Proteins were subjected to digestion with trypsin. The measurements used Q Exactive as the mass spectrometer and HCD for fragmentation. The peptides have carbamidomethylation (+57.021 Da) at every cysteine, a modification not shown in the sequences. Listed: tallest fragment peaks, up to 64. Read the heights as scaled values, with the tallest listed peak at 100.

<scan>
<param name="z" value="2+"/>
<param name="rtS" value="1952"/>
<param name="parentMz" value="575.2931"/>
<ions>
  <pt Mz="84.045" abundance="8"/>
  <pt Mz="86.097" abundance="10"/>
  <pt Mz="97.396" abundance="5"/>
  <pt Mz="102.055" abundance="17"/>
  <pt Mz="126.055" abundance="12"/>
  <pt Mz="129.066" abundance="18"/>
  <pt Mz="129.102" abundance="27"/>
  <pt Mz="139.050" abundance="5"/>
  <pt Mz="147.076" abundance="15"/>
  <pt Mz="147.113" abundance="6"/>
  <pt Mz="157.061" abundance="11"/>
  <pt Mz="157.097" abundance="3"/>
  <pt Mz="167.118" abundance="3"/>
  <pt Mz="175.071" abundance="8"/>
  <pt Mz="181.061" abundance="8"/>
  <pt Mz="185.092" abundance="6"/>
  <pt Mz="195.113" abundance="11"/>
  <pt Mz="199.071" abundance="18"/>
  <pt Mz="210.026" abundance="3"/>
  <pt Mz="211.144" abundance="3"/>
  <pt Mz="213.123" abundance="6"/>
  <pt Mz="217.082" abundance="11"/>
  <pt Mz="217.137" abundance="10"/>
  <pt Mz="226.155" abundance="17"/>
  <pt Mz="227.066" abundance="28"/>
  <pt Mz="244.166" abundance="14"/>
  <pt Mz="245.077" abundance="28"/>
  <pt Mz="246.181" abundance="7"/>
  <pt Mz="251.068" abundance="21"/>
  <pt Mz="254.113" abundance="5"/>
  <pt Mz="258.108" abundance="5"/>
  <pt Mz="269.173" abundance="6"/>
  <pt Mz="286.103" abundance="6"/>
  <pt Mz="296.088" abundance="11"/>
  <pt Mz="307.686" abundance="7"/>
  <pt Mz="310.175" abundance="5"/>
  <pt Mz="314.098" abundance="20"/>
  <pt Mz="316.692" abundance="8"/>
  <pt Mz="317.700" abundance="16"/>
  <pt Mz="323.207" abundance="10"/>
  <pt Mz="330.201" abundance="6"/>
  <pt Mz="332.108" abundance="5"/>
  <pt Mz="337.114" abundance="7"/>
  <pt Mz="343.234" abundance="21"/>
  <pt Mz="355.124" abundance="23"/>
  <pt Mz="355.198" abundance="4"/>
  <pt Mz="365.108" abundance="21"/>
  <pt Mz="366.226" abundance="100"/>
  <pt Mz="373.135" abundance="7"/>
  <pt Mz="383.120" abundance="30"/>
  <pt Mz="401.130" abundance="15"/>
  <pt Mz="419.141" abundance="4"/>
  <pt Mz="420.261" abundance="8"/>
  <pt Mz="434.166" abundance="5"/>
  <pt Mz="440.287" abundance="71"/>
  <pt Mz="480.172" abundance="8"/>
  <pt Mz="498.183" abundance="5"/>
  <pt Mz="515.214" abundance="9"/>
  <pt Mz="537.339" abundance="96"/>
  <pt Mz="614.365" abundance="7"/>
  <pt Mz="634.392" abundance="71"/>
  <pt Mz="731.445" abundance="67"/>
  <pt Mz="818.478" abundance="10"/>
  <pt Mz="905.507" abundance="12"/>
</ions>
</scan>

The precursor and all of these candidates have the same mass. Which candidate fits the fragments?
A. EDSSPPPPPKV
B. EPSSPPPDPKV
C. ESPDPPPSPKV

Choice A (EDSSPPPPPKV). Matched b and y ions: 14 for A, 2 for B and 3 for C.

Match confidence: 99%
Peaks accounted for:
  366.23 y(7)++
  537.34 y(5)
  440.29 y(4)
  634.39 y(6)
  731.45 y(7)
  245.08 b(2)
  227.07 b(2)-H2O
  343.23 y(3)
  314.10 b(3)-H2O
  226.16 PK internal
  102.06 a(1)
  317.70 y(6)++
  147.08 SS-CO internal
  401.13 b(4)-H2O
  905.51 y(9)
  217.08 a(2)
  195.11 PP internal
  157.06 SS-H2O internal
  818.48 y(8)
  323.21 PPK internal
  420.26 PPPK internal
  175.07 SS internal
  84.05 immonium E-H2O
  614.37 PPPPPK internal
  246.18 y(2)
  185.09 SP internal
  269.17 y(5)++
  498.18 b(5)-H2O
  332.11 b(3)
  419.14 b(4)
  167.12 PP-CO internal
  157.10 SP-CO internal